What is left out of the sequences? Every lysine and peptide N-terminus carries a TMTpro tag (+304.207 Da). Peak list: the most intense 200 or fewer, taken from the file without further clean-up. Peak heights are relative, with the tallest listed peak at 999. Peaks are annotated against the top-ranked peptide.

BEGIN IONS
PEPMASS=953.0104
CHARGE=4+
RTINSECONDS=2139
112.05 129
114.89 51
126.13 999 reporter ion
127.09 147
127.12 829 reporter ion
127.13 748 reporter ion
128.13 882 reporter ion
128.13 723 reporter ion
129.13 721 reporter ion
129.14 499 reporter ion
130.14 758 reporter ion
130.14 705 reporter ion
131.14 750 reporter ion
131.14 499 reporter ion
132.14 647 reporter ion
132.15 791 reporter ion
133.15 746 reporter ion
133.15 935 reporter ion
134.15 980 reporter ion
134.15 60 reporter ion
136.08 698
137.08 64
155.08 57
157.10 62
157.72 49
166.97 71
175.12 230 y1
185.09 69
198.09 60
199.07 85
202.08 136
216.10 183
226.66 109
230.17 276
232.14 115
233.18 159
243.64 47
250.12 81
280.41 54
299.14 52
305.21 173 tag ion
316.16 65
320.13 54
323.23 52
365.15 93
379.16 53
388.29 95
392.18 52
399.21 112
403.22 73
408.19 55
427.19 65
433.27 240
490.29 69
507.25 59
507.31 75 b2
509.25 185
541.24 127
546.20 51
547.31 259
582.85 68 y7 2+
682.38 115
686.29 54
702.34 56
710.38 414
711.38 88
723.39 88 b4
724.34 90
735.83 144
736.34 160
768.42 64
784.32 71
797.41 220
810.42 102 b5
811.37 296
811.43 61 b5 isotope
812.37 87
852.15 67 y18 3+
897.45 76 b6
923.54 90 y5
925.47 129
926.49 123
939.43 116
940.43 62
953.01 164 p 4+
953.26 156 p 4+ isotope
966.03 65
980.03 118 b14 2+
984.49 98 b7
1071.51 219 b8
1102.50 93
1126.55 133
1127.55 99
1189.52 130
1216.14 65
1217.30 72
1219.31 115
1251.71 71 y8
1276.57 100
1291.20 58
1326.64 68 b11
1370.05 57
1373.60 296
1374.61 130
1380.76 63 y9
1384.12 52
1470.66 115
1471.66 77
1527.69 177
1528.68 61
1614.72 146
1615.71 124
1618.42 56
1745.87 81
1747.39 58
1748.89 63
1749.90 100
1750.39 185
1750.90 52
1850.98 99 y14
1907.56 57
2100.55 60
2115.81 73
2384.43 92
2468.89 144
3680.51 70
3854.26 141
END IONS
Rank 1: TTSESSSSPSASLKGPTSQESQLNAMKR 99%
Mods: only the fixed ones
Formula: C140[13C]21H273N39[15N]6O57S
Monoisotopic mass: 3808.0094 Da
Matched intensity: 58%
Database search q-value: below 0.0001
Protein match: Integrator complex subunit 12 (INTS12, Q96CB8)
Position in protein: 420-447

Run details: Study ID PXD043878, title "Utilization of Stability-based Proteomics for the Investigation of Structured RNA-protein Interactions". organism=Homo sapiens. Sample conditions: strain: LNCaP; material: nuclear lysate. The protease used was trypsin. Data were collected with HCD fragmentation on Orbitrap Exploris 480.